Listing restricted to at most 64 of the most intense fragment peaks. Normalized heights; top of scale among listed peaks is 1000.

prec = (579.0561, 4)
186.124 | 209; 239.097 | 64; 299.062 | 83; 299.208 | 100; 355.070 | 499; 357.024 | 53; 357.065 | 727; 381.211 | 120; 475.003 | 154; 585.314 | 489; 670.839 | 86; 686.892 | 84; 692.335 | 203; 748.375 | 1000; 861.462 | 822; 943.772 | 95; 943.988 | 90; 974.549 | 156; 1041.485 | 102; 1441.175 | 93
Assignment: LRWEYLLGKIDYASSHYAK
Match probability: 0.90
Mods: none; Elemental formula: C109H161N27O29; Monoisotopic mass: 2312.1954 Da; Explained intensity: 59%; Bond coverage: 6 of 18; Protein: Roadblock/LAMTOR2 domain-containing protein (NVIE_016030, A0A060HKV5); Location: 66-84; Species: Nitrososphaera viennensis; Neutral mass: 2312.195 Da; Residues whose order the peaks leave open: L1-E4, G8-A13, S14-H16, Y17-K19
Fragment assignments: 186.124 [internal-GK]; 299.208 [internal-LGK]; 381.211 [y3+]; 585.314 [b4+]; 692.335 [y6+]; 748.375 [b5+]; 861.462 [b6+]; 974.549 [b7+]

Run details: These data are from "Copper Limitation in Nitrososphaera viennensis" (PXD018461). Taxonomy: Nitrososphaera viennensis EN76. Sample conditions: strain: EN76; material: cells; treatment: copper limitation (TETA chelator); time: 13 days; extract: TRIzol protein extract. Protein cleavage by trypsin. Instrument = Q Exactive Plus. The peak lists were processed by MaxQuant, which moves fragments of known charge to their 1+ m/z.